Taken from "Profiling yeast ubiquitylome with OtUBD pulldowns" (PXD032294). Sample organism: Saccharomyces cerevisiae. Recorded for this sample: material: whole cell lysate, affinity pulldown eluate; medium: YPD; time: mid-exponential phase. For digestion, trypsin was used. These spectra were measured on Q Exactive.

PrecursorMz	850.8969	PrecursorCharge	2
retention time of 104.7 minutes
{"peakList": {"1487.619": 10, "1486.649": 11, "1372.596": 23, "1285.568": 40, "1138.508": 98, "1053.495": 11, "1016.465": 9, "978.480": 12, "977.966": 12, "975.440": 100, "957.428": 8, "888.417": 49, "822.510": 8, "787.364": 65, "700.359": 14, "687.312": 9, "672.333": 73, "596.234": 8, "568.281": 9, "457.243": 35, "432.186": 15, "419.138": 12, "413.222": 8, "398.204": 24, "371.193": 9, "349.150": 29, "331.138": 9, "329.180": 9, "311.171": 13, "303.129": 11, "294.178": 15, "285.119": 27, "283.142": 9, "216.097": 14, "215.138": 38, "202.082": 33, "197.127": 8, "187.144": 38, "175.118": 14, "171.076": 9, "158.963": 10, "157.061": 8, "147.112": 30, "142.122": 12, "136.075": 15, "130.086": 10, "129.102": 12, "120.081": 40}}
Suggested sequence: ITNSFYSTN[Deamidated]SQYFK
Estimated probability: 98%
Formula: C78H109N17O26 | Error: +3.7 ppm | Bonds covered: 11 of 13 | Organism: Saccharomyces cerevisiae
Fragment ions:
immonium F 120.081
y(1)-H2O 129.102
y(1)-NH3 130.086
immonium Y 136.075
y(1) 147.112
a(2) 187.144
b(2)-H2O 197.127
int. NS 202.082
b(2) 215.138
int. TN 216.097
int. TNS-H2O 285.119
y(2) 294.178
int. TNS 303.129
b(3)-H2O 311.171
b(3) 329.180
int. NSF-H2O 331.138
int. NSF 349.150
b(4)-H2O 398.204
y(3) 457.243
y(4)-NH3 568.281
y(5) 672.333
y(6) 787.364
y(7) 888.417
y(8)-H2O 957.428
y(8) 975.440
y(9) 1138.508
y(10) 1285.568
y(11) 1372.596
y(12) 1486.649